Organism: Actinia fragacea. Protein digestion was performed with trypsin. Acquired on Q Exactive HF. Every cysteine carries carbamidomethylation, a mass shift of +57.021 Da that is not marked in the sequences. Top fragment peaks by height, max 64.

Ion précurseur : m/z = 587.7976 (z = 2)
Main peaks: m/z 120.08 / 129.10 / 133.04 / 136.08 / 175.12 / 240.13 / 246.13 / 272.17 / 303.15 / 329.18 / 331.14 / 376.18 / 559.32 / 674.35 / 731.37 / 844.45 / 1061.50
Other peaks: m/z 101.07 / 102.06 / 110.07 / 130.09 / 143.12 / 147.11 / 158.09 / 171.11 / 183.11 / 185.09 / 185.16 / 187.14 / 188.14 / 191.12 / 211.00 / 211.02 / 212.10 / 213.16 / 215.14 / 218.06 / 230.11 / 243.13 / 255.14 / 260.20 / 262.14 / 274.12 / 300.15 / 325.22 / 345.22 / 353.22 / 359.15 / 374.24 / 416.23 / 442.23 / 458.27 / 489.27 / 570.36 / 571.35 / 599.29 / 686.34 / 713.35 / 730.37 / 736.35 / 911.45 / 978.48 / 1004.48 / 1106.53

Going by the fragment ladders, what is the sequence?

The precursor, m/z 587.7976 with charge state 2+, has neutral mass 1173.581 Da.

y series, read from the C-terminus, starting from water plus a proton (19.018):
y1 175.12: +156.10 = R
y2 272.17: +97.05 = P
y4 458.27: +186.10 = a gap that may be S + V (this step gives no order)
y5 559.32: +101.05 = T
y6 674.35: +115.03 = D
y7 731.37: +57.02 = G
y8 844.45: +113.08 = L/I
y9 1004.48: +160.03 = C(+57.02)
y10 1061.50: +57.02 = G
Last y ion to MH+: 113.09 = L/I

b ladder as read from the N-terminus, with a proton (1.007) as the base:
b2 171.11: +170.10 = a gap that may be A + V, or G + L/I (this step gives no order)
b3 331.14: +160.03 = C(+57.02)

Putting the steps together: LGCLGDT[186.10 Da]PR. This is not a full sequence. Read L as L or I.

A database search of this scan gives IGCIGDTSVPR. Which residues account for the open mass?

- SV: calculated 186.100, observed 186.10
Calculated mass 1173.581 Da; observed 1173.581 Da.

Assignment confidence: 99%
Peak labels: 731.37 (y(7)), 331.14 (b(3)), 844.45 (y(8)), 1061.50 (y(10)), 559.32 (y(5)), 133.04 (Imm-C(cam)), 246.13 (int CI-CO), 272.17 (y(2)), 175.12 (y(1)), 674.35 (y(6)), 303.15 (a(3)), 218.06 (int GC), 171.11 (b(2)), 458.27 (y(4)), 1004.48 (y(9)), 255.14 (y(2)-NH3), 274.12 (int CI), 143.12 (a(2)), 158.09 (y(1)-NH3), 713.35 (y(7)-H2O)